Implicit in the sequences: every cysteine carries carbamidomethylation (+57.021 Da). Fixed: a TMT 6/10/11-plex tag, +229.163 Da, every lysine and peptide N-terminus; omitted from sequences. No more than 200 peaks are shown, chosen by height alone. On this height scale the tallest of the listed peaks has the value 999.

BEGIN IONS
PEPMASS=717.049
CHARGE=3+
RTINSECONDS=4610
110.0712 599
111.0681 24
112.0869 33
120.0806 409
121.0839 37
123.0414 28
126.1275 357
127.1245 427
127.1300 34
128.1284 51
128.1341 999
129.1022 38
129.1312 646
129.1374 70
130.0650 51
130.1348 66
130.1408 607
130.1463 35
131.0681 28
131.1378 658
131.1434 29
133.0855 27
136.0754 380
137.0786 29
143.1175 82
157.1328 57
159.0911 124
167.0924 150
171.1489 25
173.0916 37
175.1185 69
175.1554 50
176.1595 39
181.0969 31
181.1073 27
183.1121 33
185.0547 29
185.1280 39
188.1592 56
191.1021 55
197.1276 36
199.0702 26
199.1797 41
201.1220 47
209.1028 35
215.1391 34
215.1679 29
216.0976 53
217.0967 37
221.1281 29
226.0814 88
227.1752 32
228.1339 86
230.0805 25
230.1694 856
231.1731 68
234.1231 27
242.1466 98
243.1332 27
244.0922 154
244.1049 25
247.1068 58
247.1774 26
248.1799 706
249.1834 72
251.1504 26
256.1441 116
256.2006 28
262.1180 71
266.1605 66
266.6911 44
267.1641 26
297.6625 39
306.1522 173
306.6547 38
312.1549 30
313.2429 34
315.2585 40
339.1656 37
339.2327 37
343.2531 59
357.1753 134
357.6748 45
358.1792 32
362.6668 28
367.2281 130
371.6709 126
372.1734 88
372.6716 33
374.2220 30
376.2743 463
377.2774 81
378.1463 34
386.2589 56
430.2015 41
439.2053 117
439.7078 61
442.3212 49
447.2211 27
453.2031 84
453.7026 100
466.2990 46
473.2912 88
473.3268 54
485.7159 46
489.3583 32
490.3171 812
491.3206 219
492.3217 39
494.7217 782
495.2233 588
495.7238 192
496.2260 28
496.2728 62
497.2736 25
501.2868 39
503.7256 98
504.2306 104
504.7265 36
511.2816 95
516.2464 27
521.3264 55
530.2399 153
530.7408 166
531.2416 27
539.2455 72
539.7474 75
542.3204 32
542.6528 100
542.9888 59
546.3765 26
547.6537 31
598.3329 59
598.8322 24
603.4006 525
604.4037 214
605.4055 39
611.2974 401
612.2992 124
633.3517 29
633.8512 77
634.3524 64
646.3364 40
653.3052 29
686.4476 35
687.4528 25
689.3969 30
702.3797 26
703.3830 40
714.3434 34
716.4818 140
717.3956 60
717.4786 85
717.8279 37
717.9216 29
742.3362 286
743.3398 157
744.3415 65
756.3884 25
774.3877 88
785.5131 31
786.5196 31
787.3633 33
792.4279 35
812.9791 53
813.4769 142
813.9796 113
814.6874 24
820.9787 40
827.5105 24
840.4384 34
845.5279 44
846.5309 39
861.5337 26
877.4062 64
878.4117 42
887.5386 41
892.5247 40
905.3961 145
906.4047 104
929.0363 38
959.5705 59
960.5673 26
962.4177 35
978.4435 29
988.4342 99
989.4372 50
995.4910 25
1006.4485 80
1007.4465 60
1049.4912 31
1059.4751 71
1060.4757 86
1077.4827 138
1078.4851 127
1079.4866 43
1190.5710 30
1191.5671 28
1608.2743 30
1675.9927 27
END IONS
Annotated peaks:
376.2743	y1 +K
490.3171	y2 +N
603.4006	y3 +I
845.5279	y5 +EL
959.5705	y6 +N
367.2281	b1 +H
496.2728	b2 +E
611.2974	b3 +D
306.1522	b3^2
742.3362	b4 +M
371.6709	b4^2
905.3961	b5 +Y
453.2031	b5^2
1006.4485	b6 +T
503.7256	b6^2
1077.4827	b7 +A
539.2455	b7^2
1190.5710	b8 +I
473.2912	y2-17
827.5105	y5-18
362.6668	b4-18^2
988.4342	b6-18
494.7217	b6-18^2
1059.4751	b7-18
530.2399	b7-18^2
339.2327	a1
714.3434	a4
877.4062	a5
1049.4912	a7
157.1328	AI-28 internal
173.0916	TA internal
185.1280	AI internal
199.1797	LI-28 internal
215.1391	EL-28 internal
216.0976	NE-28 internal
226.0814	NE-18 internal
227.1752	LI internal
228.1339	IN internal
243.1332	EL internal
244.0922	NE internal
339.1656	INE-18 internal
357.1753	INE internal
110.0712	imm H
136.0754	imm Y
230.1694	cleaved tag
126.1275	reporter
127.1245	reporter
127.1300	reporter
128.1284	reporter
128.1341	reporter
129.1312	reporter
129.1374	reporter
130.1348	reporter
130.1408	reporter
130.1463	reporter
131.1378	reporter
131.1434	reporter
137.0786	imm Y isotope
231.1731	cleaved tag isotope
306.6547	b3^2 isotope
358.1792	INE internal isotope
372.1734	b4^2 isotope
372.6716	b4^2 2nd isotope
377.2774	y1 isotope
491.3206	y2 isotope
492.3217	y2 2nd isotope
495.2233	b6-18^2 isotope
495.7238	b6-18^2 2nd isotope
496.2260	b6-18^2 3rd isotope
497.2736	b2 isotope
504.2306	b6^2 isotope
530.7408	b7-18^2 isotope
531.2416	b7-18^2 2nd isotope
539.7474	b7^2 isotope
604.4037	y3 isotope
605.4055	y3 2nd isotope
612.2992	b3 isotope
743.3398	b4 isotope
744.3415	b4 2nd isotope
846.5309	y5 isotope
878.4117	a5 isotope
906.4047	b5 isotope
960.5673	y6 isotope
989.4372	b6-18 isotope
1007.4465	b6 isotope
1060.4757	b7-18 isotope
1078.4851	b7 isotope
1079.4866	b7 2nd isotope
1191.5671	b8 isotope
ID: HEDMYTAINELINK
Probability correct: 99%
Modifications: only the fixed ones; Calculated mass: 2148.1291 Da; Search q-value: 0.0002; Precursor neutral mass: 2148.125 Da; Order not shown by the fragments: E10-L11

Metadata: Digestion enzyme: trypsin.